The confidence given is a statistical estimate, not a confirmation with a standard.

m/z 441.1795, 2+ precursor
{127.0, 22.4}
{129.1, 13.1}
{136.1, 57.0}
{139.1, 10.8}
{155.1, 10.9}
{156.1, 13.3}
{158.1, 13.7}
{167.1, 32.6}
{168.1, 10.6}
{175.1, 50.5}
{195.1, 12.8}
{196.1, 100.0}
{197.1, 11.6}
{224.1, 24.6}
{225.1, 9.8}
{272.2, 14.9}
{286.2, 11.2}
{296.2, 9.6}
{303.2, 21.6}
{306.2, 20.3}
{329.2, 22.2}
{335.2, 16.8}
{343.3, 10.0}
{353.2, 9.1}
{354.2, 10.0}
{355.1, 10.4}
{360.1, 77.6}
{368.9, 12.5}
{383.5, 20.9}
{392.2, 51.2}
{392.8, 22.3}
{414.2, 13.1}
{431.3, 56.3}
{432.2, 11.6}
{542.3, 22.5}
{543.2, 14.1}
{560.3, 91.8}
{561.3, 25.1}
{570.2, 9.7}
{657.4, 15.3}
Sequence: GS(ph)PEQQR (99%)
Modified residues: phosphorylation on S2
Elemental formula: C31H53N12O16P
Theoretical neutral mass: 880.3440 Da
Precursor mass error: +0.5 ppm
Matched intensity: 45%
From protein: Coiled-coil domain-containing protein 85A (Ccdc85a, Q5SP85)
Position in protein: 283-289
Taxon: Mus musculus
Precursor neutral mass: 880.344 Da
Stretches of unproven order: G1-S2
Assigned peaks: y1 (175.1), y2 (303.2), y3 (431.3), y4 (560.3), y5 (657.4), y5++ (329.2), y1-NH3 (158.1), y2-NH3 (286.2), y3-NH3 (414.2), y4-H2O (542.3), b2-H3PO4 (127.0), b3-H3PO4 (224.1), b4-H3PO4 (353.2), parent-H3PO4++ (392.2), y4 isotope (561.3)

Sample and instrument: The sample analysed here came from Mus musculus. The instrument was Orbitrap Fusion Lumos. Expect fragment mass errors of up to 0.5 m/z.